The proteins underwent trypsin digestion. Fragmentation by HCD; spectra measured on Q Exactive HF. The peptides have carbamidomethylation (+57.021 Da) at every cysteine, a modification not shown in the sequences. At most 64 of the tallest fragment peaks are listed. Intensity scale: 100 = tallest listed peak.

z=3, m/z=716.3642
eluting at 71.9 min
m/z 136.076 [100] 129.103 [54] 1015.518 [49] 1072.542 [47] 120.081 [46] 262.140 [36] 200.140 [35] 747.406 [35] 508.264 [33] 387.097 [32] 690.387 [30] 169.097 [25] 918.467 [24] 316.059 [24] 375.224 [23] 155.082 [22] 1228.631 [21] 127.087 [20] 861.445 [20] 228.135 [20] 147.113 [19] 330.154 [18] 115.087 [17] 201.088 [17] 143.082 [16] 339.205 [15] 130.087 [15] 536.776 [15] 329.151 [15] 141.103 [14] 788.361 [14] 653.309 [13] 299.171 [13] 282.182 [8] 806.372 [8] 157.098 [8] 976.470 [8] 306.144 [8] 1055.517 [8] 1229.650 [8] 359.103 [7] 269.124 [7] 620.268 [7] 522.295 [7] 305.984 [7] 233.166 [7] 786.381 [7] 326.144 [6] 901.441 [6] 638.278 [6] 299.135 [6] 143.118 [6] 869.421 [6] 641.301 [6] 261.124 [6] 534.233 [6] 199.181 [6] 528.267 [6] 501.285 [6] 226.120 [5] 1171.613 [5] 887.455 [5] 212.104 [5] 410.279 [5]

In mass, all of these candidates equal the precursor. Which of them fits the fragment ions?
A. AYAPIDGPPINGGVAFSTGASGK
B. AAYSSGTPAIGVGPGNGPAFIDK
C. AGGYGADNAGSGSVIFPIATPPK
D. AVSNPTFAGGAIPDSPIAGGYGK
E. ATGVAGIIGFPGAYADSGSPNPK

Answer: B
Count the b and y ions that match: 2 for A, 19 for B, 1 for C, 1 for D and 2 for E.

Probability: 99%
Identified fragments: a2 at 115.087 | imm(F) at 120.081 | internal GP-CO at 127.087 | y1-H2O at 129.103 | y1-NH3 at 130.087 | imm(Y) at 136.076 | internal PA-CO at 141.103 | b2 at 143.082 | y1 at 147.113 | internal GP at 155.082 | internal GV at 157.098 | internal PA at 169.097 | internal GPG at 212.104 | internal GPA at 226.120 | y2 at 262.140 | internal PGN at 269.124 | internal PAI at 282.182 | b3 at 306.144 | internal GPGN at 326.144 | internal PAIG at 339.205 | y3 at 375.224 | y10++ at 508.264 | y4 at 522.295 | y11-NH3++ at 528.267 | y11++ at 536.776 | b7-H2O at 620.268 | b7 at 638.278 | y6 at 690.387 | y7 at 747.406 | b9-H2O at 788.361 | b9 at 806.372 | y8 at 861.445 | b10-H2O at 901.441 | y9 at 918.467 | b11 at 976.470 | y10 at 1015.518 | y11-NH3 at 1055.517 | y11 at 1072.542 | y12 at 1171.613 | y13 at 1228.631